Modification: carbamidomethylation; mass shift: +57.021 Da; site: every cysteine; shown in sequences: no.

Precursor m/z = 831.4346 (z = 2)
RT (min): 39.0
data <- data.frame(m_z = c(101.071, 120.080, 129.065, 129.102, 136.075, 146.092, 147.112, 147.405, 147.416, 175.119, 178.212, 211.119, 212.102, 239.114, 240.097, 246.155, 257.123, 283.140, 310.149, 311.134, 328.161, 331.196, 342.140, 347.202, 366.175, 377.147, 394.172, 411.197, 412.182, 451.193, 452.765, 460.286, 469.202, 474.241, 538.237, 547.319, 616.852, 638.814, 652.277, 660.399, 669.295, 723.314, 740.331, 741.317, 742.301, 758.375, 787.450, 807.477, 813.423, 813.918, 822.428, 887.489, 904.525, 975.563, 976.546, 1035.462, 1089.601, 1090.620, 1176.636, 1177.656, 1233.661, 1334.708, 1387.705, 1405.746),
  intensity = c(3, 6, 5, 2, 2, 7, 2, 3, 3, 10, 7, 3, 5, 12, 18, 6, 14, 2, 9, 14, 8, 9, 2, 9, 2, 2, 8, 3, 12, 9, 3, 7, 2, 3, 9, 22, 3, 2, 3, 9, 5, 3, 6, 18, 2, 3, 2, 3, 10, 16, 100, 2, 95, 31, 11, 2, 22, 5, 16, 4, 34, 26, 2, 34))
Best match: QQATGSNAPFLSLTAR (confidence 99%)
PTMs: none
Calculated mass: 1660.8533 Da
Error: +0.8 ppm
Intensity explained: 80%
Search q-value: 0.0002
Order taken from the database: none
Annotation: 822.428 [parent-H2O++], 904.525 [y8+], 1233.661 [y12+], 1405.746 [y14+], 975.563 [y9+], 1334.708 [y13+], 1089.601 [y10+], 547.319 [y5+], 240.097 [b2-NH3+], 741.317 [b8-NH3+], 1176.636 [y11+], 257.123 [b2+], 311.134 [b3-NH3+], 239.114 [b2-H2O+], 412.182 [b4-NH3+], 175.119 [y1+], 310.149 [b3-H2O+], 660.399 [y6+], 347.202 [y3+], 328.161 [b3+], 460.286 [y4+], 120.080 [immonium F], 740.331 [b8-H2O+], 246.155 [y2+], 669.295 [b7-H2O+], 1090.620 [y10+ isotope], 1177.656 [y11+ isotope], 807.477 [y7+], 452.765 [y8++], 411.197 [b4-H2O+], 101.071 [a1+], 469.202 [b5-NH3+], 887.489 [y8-NH3+], 283.140 [int NAP]

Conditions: Conditions of this sample: run type: standard; material: synthetic tryptic peptide pool. Which instrument and fragmentation? Orbitrap Fusion ETD and HCD. The peptides are synthetic standards.